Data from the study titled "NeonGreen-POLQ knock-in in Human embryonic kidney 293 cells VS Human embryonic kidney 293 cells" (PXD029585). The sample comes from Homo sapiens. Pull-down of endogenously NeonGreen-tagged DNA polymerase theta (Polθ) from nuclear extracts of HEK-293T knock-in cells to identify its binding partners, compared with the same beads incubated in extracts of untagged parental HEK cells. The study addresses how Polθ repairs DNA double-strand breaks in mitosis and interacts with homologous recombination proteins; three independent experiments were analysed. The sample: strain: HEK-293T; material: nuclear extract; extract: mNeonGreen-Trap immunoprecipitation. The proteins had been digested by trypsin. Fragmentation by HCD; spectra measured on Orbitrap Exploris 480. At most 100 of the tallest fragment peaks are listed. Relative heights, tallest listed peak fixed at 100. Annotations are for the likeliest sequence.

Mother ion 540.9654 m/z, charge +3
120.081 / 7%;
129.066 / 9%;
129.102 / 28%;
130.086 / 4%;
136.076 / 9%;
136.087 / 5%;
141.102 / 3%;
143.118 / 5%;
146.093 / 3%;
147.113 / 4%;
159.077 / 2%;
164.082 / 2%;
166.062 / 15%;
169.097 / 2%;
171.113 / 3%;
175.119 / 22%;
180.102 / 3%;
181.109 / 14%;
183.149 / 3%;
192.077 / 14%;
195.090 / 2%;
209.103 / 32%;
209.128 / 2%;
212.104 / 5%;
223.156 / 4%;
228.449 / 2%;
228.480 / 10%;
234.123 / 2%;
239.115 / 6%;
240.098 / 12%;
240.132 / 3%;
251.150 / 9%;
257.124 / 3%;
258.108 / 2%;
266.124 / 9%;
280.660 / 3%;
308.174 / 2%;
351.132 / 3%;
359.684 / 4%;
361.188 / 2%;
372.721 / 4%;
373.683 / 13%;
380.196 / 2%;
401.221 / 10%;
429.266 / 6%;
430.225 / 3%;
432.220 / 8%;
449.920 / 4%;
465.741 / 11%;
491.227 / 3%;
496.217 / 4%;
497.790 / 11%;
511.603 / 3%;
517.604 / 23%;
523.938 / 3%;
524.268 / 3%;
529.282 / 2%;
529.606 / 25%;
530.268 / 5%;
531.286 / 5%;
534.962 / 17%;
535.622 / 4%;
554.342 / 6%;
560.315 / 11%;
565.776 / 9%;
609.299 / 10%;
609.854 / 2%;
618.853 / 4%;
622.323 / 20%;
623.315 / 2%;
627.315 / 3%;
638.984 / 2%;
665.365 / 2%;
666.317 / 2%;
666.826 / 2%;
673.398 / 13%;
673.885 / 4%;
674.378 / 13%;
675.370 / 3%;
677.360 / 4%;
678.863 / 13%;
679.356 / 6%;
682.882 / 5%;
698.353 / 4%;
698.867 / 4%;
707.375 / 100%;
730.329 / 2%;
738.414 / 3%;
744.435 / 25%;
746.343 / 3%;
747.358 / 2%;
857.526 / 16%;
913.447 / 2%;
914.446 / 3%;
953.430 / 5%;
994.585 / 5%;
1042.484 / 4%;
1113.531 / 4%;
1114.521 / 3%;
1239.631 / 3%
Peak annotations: 175.119 -> y1, 239.115 -> b2-H2O, 240.098 -> b2-NH3, 257.124 -> b2, 280.660 -> y4^2+, 372.721 -> y6^2+, 373.683 -> b6-H2O^2+, 429.266 -> y7^2+, 430.225 -> b7-H2O^2+, 432.220 -> y3, 465.741 -> b8-H2O^2+, 496.217 -> b4-H2O, 497.790 -> y8^2+, 531.286 -> b9^2+, 534.962 -> precursor-H2O^3+, 554.342 -> y9^2+, 560.315 -> y4, 609.299 -> b5-H2O, 609.854 -> y10-H2O^2+, 618.853 -> y10^2+, 627.315 -> b5, 673.398 -> y5, 673.885 -> y11-H2O^2+, 674.378 -> y11-NH3^2+, 682.882 -> y11^2+, 738.414 -> y12-NH3^2+, 744.435 -> y6, 857.526 -> y7, 994.585 -> y8
Interpretation: QQQELHLALKQER
Est. probability: 0.99
Other possibilities: none
Modified residues: none
Formula: C69H117N23O22
Error: +0.0 ppm
Share of listed intensity explained: 32%
Cleavages seen: 10 of 12
Source protein: Ribosomal RNA processing protein 36 homolog (RRP36, Q96EU6)
Protein positions: 187-199
Protein's organism: Homo sapiens
Precursor neutral mass: 1619.874 Da
Order not fixed by the main ion series: Q11-E12